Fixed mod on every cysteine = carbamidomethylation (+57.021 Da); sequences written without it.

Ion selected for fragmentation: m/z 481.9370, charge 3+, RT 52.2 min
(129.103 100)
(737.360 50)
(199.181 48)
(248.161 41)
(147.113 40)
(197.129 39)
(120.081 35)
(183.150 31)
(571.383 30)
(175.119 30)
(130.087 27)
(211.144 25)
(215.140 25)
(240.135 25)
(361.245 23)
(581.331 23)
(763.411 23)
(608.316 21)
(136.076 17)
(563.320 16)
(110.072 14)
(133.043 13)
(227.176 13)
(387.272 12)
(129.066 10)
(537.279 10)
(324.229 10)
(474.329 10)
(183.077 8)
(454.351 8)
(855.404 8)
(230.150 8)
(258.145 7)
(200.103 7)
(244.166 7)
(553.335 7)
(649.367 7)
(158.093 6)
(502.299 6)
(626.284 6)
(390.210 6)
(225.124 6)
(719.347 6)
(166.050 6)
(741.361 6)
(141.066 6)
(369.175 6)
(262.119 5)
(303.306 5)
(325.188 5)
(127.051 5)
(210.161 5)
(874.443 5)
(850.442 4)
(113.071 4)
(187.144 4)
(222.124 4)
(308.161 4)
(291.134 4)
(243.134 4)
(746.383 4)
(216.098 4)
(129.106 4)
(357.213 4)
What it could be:
1. ELEKVCNPIITK (confidence 0.99)
Monoisotopic mass: 1442.7803 Da
Precursor error: +6.1 ppm
Intensity explained: 40%
Bond coverage: 6 of 11
Source protein: Heat shock cognate 71 kDa protein (Hspa8, P63017)
Organism: Mus musculus
Ions assigned:
147.11,y1
248.16,y2
361.25,y3
474.33,y4
571.38,y5
243.13,b2
129.10,y1-H2O
130.09,y1-NH3
230.15,y2-H2O
649.37,y11-NH3²⁺
225.12,b2-H2O
581.33,b5-H2O
741.36,b6-H2O
855.40,b7-H2O
215.14,a2
324.23,PII internal
325.19,NPI internal
357.21,EKV internal
133.04,C(cam) immonium

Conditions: The sample analysed here came from Mus musculus. The sample: strain: C57BL/6J; material: isolated lung alveolar type 2 cells; genotype: wild type (WT/CreERT). The enzyme used for digestion was trypsin. Mass spectrometer: Q Exactive HF. Fragmentation method: HCD.